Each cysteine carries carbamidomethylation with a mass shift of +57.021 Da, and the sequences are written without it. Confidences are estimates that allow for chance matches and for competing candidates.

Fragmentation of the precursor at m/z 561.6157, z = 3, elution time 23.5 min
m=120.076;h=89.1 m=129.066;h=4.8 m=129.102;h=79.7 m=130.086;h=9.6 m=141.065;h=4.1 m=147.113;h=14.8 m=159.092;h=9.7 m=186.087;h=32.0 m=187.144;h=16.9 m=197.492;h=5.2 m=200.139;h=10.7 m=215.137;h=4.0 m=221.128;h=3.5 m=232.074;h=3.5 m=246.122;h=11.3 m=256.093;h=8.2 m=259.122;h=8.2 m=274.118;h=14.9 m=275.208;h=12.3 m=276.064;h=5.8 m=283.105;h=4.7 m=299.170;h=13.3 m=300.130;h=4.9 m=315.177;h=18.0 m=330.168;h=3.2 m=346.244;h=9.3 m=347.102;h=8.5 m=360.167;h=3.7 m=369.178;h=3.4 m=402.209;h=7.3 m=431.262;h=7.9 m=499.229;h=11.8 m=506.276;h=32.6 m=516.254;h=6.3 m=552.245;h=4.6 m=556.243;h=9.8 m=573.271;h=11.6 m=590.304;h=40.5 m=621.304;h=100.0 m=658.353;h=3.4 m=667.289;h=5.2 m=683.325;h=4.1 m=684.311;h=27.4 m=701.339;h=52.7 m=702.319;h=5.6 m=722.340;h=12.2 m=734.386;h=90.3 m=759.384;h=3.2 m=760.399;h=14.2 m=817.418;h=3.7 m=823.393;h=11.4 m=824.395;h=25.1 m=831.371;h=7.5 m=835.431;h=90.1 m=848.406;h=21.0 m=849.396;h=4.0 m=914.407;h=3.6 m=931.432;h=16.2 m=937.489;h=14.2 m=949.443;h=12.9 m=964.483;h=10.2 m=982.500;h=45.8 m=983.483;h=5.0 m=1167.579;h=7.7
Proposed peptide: KSWNGQFTIDCAKK
Conf.: very high
Elemental formula: C74H115N21O22S
Calculated mass: 1681.8246 Da
Precursor mass error: +0.4 ppm
Share of listed intensity explained: 72%
Bond coverage: 11 of 13
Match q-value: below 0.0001
Organism: Sordaria macrospora
Neutral mass: 1681.825 Da
Order not shown by the fragments: K1-W3
Annotated peaks: 129.102 = y1-H2O, 130.086 = y1-NH3, 147.113 = y1, 159.092 = imm W, 186.087 = int GQ, 187.144 = int TI-CO, 200.139 = int AK, 215.137 = int TI, 232.074 = int CA, 246.122 = int SW-CO, 274.118 = int SW, 275.208 = y2, 276.064 = int DC, 300.130 = int NGQ, 330.168 = int TID, 346.244 = y3, 347.102 = int DCA, 360.167 = int CAK, 402.209 = b3, 499.229 = b4-NH3, 506.276 = y4, 516.254 = b4, 556.243 = b5-NH3, 573.271 = b5, 621.304 = y5, 683.325 = b6-H2O, 684.311 = b6-NH3, 701.339 = b6, 734.386 = y6, 817.418 = y7-H2O, 831.371 = b7-NH3, 835.431 = y7, 848.406 = b7, 931.432 = b8-H2O, 949.443 = b8, 964.483 = y8-H2O, 982.500 = y8, 1167.579 = y10

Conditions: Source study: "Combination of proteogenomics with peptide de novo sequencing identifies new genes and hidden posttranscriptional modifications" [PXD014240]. Origin (species): Sordaria macrospora. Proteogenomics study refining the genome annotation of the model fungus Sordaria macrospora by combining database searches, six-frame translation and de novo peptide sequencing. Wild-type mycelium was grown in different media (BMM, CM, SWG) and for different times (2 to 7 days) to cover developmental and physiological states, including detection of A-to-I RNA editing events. Recorded for this sample: strain: R19027 (wild type); genotype: wild type; genome: PRJNA391581; material: mycelium; time: 7 days; medium: BMM liquid medium; method: trypsin digestion, pH 8. Peptides were generated by digestion with trypsin.